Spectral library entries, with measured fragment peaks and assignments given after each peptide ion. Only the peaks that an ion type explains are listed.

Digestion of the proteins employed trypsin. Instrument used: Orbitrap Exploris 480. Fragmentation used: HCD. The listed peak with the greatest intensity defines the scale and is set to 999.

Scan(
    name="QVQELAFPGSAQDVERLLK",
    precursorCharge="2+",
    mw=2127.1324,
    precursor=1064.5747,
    x=[101.07, 120.08, 129.10, 200.14, 228.13, 258.11, 314.17, 339.16, 356.19, 371.19, 467.22, 468.21, 485.23, 581.29, 598.32, 651.35, 652.33, 669.36, 730.40, 757.49, 798.42, 799.41, 816.43, 942.49, 951.00, 991.52, 1055.57, 1056.05, 1215.68, 1295.69, 1312.72, 1459.79, 1530.83, 1643.92, 1772.96],
    RelativeIntensity=[78, 92, 123, 87, 101, 78, 42, 60, 91, 58, 48, 122, 134, 130, 115, 43, 148, 185, 44, 68, 53, 78, 139, 58, 66, 43, 338, 999, 51, 64, 991, 290, 248, 77, 45],
    annotation=["a(1)+", "imm F", "y(1)-H2O+", "a(2)+", "b(2)+", "internal QE", "internal ELA", "b(3)-NH3+", "b(3)+", "internal QEL", "b(4)-H2O+", "b(4)-NH3+", "b(4)+", "b(5)-NH3+", "b(5)+", "b(6)-H2O+", "b(6)-NH3+", "b(6)+", "y(13)++", "y(6)+", "b(7)-H2O+", "b(7)-NH3+", "b(7)+", "y(17)-NH3++", "y(17)++", "b(18)++", "parent-H2O++", "parent-NH3++", "y(11)+", "y(12)-NH3+", "y(12)+", "y(13)+", "y(14)+", "y(15)+", "y(16)+"]
)
Match confidence: very strong, 99%